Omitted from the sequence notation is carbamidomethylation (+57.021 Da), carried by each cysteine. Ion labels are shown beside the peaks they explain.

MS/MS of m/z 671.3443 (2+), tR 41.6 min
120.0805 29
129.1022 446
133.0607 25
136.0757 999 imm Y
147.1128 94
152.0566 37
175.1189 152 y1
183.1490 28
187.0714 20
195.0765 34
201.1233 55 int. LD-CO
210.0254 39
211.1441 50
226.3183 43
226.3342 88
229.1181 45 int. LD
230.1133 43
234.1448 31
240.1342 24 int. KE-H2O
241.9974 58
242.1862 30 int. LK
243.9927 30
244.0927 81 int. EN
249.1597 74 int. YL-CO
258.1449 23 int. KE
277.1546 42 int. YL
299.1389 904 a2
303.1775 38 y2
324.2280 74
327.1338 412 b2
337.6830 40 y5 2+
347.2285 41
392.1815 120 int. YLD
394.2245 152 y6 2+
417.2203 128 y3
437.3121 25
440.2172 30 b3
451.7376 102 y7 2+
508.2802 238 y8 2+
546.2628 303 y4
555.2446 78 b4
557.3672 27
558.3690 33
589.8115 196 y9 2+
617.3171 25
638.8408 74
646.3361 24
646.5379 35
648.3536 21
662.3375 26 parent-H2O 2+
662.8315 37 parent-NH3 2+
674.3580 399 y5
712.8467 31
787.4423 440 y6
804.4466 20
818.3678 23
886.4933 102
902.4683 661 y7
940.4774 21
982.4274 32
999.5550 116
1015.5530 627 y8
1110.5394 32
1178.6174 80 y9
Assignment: YYLDLKENQR (99%)
Modifications: none; Elemental formula: C60H92N16O19; Calculated monoisotopic mass: 1340.6725 Da; Error: +1.2 ppm; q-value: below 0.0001; Observed mass: 1340.674 Da; Order taken from the database: none

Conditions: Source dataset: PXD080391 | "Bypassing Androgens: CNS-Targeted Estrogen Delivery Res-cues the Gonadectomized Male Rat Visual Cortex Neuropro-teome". This one is from Rattus norvegicus. The sample: strain: Brown Norway; material: visual cortex. Digest: trypsin. Recorded on Orbitrap Exploris 480.